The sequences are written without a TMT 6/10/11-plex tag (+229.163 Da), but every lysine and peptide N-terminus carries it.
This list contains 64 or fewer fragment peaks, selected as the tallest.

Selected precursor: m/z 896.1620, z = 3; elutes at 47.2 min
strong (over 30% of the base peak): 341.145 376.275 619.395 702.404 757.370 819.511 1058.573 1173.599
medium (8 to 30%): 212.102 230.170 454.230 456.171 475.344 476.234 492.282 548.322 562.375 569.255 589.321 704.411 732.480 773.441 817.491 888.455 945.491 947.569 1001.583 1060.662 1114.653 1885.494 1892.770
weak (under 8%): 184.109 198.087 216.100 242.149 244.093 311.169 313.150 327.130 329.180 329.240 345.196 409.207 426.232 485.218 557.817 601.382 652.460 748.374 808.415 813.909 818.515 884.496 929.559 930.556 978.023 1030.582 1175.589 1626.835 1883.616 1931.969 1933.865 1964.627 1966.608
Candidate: DMLIADGIDPNELLQSLGSVK
Match confidence: probable
Also possible: none
Calculated mass: 2685.4665 Da; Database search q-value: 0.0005; Order taken from the database: D6-G7, P10-L13
Peak identities: int PN-CO (184.11); int QS-H2O (198.09); int PN (212.10); int QS (216.10); tag ion (230.17); int LQ (242.15); int NE (244.09); int LQS-H2O (311.17); int DPN (327.13); int LQS (329.18); int PNE (341.15); b1 (345.20); y1 (376.28); int PNEL (454.23); int DPNE (456.17); y2 (475.34); b2 (476.23); y3 (562.38); b3 (589.32); y4-H2O (601.38); y4 (619.40); b4 (702.40); y5 (732.48); b5 (773.44); y6 (819.51); y7-H2O (929.56); b7 (945.49); y7 (947.57); a8 (1030.58); b8 (1058.57); y8 (1060.66); b9 (1173.60)

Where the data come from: Enzyme used for proteolysis: trypsin. Fragmentation | HCD.